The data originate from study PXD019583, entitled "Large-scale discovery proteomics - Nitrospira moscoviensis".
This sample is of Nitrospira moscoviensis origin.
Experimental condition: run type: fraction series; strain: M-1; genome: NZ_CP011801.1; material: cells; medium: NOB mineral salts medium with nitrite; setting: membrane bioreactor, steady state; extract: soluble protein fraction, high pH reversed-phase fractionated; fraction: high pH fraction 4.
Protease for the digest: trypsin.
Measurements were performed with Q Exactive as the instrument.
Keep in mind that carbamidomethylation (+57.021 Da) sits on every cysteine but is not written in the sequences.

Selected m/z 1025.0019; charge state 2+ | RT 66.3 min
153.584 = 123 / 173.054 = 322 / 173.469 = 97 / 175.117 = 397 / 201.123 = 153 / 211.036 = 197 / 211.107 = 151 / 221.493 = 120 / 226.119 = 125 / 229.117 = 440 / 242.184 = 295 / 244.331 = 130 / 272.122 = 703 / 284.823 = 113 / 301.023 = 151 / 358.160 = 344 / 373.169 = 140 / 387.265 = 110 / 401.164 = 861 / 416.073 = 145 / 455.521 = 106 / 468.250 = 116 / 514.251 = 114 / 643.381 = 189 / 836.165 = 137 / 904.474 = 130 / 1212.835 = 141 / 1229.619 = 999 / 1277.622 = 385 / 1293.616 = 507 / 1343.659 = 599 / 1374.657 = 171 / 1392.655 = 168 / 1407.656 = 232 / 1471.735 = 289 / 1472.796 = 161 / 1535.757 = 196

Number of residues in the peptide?
The peptide has 17 residues.

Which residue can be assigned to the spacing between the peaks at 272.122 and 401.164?
The separation is 129.042, consistent with glutamate (E) at residue mass 129.043.

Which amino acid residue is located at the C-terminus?
R, arginine.

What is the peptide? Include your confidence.
1) (carb)-EVELKNPYENM(ox)GAQLVR	good

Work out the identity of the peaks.
173.054: b1, 175.117: y1, 272.122: b2, 373.169: a3, 387.265: y3, 401.164: b3, 514.251: b4, 643.381: y6, 1229.619: y11-CH4SO, 1293.616: y11, 1343.659: y12-CH4SO, 1407.656: y12, 1535.757: y13